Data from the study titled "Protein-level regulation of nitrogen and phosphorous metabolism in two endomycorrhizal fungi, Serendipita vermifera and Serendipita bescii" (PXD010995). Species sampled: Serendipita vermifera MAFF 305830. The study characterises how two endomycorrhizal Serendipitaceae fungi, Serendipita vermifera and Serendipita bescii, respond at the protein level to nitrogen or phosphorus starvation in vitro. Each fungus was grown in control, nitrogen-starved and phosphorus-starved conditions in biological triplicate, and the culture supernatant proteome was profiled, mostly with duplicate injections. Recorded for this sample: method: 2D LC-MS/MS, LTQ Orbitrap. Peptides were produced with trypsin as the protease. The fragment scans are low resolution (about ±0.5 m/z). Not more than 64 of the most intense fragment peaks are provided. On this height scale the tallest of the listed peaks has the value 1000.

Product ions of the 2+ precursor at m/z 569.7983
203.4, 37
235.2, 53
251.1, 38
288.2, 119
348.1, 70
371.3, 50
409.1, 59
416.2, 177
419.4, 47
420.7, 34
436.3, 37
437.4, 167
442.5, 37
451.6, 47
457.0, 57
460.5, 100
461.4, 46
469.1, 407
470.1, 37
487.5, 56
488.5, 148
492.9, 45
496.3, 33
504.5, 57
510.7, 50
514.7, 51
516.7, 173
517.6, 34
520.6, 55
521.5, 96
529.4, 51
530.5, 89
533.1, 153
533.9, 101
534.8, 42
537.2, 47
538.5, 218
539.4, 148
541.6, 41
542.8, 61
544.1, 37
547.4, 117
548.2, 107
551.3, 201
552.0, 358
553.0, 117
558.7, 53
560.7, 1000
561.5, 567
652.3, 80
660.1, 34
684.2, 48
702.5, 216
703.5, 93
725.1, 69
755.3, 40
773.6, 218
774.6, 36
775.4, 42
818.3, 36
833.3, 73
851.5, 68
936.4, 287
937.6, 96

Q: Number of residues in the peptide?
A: Length: 10 residues.

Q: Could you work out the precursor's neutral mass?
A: 1137.582 Da [(m/z − 1.00728) × 2].

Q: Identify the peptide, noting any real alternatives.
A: TTYAQSAQIR, probability 99%

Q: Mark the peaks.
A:
288.2	y2
416.2	y3
487.5	y4
702.5	y6
773.6	y7
936.4	y8
469.1	y8++
437.4	b4
652.3	b6
851.5	b8
348.1	b3-H2O
419.4	b4-H2O
547.4	b5-H2O
560.7	p-H2O++
703.5	y6 13C
774.6	y7 13C
937.6	y8 13C